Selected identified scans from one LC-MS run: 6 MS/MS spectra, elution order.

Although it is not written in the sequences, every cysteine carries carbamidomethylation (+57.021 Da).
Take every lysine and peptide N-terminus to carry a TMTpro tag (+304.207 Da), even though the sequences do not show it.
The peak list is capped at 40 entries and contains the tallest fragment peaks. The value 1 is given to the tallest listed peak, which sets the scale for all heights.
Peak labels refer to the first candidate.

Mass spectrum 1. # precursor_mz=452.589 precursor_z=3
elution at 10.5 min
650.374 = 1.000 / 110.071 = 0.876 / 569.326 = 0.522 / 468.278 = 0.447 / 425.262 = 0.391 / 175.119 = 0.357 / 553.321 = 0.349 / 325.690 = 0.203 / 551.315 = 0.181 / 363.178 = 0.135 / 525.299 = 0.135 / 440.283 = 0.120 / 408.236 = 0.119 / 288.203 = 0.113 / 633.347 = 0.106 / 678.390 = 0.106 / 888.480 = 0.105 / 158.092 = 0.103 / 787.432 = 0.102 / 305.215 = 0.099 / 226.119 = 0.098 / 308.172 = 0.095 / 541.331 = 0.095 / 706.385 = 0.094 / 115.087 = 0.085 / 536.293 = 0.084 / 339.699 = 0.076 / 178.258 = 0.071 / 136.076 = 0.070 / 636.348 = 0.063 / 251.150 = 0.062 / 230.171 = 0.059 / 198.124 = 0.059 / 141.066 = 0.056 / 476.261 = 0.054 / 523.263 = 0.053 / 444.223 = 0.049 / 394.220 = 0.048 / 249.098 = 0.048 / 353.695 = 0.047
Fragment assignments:
175.119	y1
288.203	y2
425.262	y3
553.321	y4
650.374	y5
325.690	y5^2
787.432	y6
394.220	y6^2
888.480	y7
468.278	b1
569.326	b2
706.385	b3
353.695	b3^2
158.092	y1-17
408.236	y3-17
536.293	y4-17
633.347	y5-17
551.315	b2-18
440.283	a1
541.331	a2
678.390	a3
198.124	PQ-28 internal
226.119	PQ internal
251.150	HI internal
363.178	HPQ internal
476.261	PQHI internal
110.071	Imm-H
136.076	Imm-Y
305.215	intact tag
Likeliest peptide: YTHPQHIR
Confidence: very high, 99%
Competing matches: nothing close
Monoisotopic mass: 1354.7431 Da
Organism: Mus musculus
Observed mass: 1354.745 Da
Stretches of unproven order: none

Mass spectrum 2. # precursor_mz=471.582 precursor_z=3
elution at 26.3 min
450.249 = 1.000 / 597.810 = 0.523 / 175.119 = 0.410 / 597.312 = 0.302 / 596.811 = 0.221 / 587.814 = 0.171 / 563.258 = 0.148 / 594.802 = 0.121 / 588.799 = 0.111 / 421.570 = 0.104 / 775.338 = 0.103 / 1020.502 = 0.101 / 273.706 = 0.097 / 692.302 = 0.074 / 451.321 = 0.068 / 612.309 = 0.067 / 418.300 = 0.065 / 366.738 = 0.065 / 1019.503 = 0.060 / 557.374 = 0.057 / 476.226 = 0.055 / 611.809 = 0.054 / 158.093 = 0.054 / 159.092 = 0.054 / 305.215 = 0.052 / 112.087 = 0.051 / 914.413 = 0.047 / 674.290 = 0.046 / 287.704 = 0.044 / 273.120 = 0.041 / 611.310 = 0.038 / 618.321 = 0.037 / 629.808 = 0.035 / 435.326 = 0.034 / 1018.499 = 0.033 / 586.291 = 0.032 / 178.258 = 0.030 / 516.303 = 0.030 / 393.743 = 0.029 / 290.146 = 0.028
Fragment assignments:
175.119	y1
290.146	y2
476.226	y3
563.258	y4
692.302	y5
418.300	b1
287.704	b2^2
158.093	y1-17
273.120	y2-17
674.290	y5-18
775.338	y6-64
557.374	b2-17
450.249	precursor-64^3
112.087	Imm-R-17
159.092	Imm-W
305.215	intact tag
Likeliest peptide: LRM[+15.9949]ESWDR
Confidence: very high, 99%
Competing matches: nothing close
Monoisotopic mass: 1411.7203 Da
Organism: Mus musculus
Observed mass: 1411.724 Da
Stretches of unproven order: none

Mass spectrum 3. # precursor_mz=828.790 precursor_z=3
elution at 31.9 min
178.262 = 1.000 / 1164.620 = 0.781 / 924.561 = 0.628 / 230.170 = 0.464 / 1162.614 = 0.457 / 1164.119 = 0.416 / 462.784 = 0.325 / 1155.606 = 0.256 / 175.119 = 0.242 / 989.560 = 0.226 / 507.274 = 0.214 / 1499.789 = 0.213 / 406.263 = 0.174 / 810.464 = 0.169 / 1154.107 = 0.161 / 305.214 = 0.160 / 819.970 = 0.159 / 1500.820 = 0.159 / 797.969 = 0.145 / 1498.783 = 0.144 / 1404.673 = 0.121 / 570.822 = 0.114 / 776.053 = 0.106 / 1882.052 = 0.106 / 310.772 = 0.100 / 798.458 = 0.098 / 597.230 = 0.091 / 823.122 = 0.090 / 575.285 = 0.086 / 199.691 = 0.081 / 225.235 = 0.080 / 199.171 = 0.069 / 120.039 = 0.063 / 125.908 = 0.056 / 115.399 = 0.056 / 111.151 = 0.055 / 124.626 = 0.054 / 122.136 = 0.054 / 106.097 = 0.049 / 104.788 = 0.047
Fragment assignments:
175.119	y1
924.561	y5
462.784	y5^2
570.822	y7^2
989.560	y11^2
507.274	b2
823.122	precursor-17^3
305.214	intact tag
Likeliest peptide: SDFKEESEPGYKR
Confidence: high, 90%
Competing matches: nothing close
Monoisotopic mass: 2483.3478 Da
Organism: Mus musculus
Observed mass: 2483.348 Da
Stretches of unproven order: S1-D2, F3-E6, S7-E8, P9-K12

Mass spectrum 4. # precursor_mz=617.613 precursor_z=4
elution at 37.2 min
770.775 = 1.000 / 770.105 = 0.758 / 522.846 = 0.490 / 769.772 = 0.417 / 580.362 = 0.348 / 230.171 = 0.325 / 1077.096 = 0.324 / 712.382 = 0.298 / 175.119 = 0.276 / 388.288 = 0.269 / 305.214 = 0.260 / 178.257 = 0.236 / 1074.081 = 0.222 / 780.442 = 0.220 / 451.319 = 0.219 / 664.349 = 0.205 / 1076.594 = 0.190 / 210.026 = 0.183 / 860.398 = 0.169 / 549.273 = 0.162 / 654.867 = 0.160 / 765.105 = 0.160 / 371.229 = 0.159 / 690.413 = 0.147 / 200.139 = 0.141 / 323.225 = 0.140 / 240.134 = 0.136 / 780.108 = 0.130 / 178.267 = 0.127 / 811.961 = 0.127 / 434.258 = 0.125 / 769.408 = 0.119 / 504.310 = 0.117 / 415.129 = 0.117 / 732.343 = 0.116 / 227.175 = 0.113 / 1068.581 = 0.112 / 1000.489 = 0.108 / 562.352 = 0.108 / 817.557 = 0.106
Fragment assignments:
175.119	y1
817.557	y4
522.846	y6^2
580.362	y7^2
434.258	b1
664.349	b3
654.867	b6^2
712.382	b7^2
769.408	b8^2
765.105	b12^3
305.214	intact tag
Likeliest peptide: ETEPKDDNLPIKR
Confidence: very high, 99%
Competing matches: nothing close
Monoisotopic mass: 2466.4264 Da
Organism: Mus musculus
Observed mass: 2466.423 Da
Stretches of unproven order: T2-E3, P4-D6, P10-K12

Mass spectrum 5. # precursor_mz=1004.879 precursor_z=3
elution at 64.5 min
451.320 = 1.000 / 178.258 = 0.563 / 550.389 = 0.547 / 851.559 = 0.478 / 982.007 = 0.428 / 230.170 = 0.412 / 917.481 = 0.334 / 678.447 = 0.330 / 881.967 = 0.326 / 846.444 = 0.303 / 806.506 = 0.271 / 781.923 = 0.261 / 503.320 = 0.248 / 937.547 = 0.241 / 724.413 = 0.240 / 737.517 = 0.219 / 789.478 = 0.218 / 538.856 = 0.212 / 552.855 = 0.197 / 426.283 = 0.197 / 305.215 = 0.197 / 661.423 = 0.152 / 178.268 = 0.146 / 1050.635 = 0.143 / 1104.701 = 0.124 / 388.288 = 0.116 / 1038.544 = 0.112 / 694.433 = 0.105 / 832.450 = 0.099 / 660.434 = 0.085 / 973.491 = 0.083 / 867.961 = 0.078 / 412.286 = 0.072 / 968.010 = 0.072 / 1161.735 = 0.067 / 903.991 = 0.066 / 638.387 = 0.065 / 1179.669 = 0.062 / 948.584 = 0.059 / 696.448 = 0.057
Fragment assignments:
451.320	y1
550.389	y2
678.447	y3
806.506	y4
937.547	y5
1050.635	y6
1179.669	y7
737.517	b1
851.559	b2
426.283	b2^2
503.320	b4^2
1104.701	b5
552.855	b5^2
638.387	b7^2
724.413	b9^2
781.923	b10^2
846.444	b11^2
881.967	b12^2
917.481	b13^2
982.007	b14^2
1038.544	b15^2
660.434	y3-18
661.423	y3-17
789.478	y4-17
973.491	b14-17^2
305.215	intact tag
Likeliest peptide: KNPGVGNGDDEAAELMQQVK
Confidence: very high, 99%
Competing matches: nothing close
Monoisotopic mass: 3011.6168 Da
Organism: Mus musculus
Observed mass: 3011.615 Da
Stretches of unproven order: P3-G4, G6-N7, G8-D9

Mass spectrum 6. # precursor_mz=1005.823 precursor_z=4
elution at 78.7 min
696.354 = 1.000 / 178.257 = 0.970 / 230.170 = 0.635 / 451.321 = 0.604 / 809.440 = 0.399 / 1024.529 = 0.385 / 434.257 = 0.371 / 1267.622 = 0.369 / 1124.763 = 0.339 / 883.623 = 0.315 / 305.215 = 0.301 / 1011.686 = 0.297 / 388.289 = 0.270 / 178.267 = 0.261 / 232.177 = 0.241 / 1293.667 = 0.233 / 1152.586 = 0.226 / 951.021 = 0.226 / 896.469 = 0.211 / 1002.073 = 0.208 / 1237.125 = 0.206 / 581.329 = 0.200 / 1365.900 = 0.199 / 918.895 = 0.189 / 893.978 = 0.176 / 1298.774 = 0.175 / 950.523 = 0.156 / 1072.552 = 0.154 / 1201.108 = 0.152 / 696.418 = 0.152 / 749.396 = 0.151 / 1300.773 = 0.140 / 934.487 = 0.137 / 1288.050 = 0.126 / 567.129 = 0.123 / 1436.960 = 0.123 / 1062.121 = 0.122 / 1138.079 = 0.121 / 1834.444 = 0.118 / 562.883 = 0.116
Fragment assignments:
451.321	y1
883.623	y2
1011.686	y3
1124.763	y4
562.883	y4^2
1365.900	y6
1436.960	y7
918.895	y16^3
434.257	b1
581.329	b2
696.354	b3
809.440	b4
896.469	b5
1024.529	b6
1152.586	b7
305.215	intact tag
Likeliest peptide: EFDISQQNSKIEDEQALALQLQKK
Confidence: very high, 99%
Competing matches: nothing close
Monoisotopic mass: 4019.2685 Da
Organism: Mus musculus
Observed mass: 4019.263 Da
Stretches of unproven order: S9-L17, L19-Q20

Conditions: The sample under study is from Mus musculus. Conditions of this sample: material: heart. Protein digestion was performed with trypsin. MS/MS on Orbitrap Fusion Lumos, fragmentation by HCD.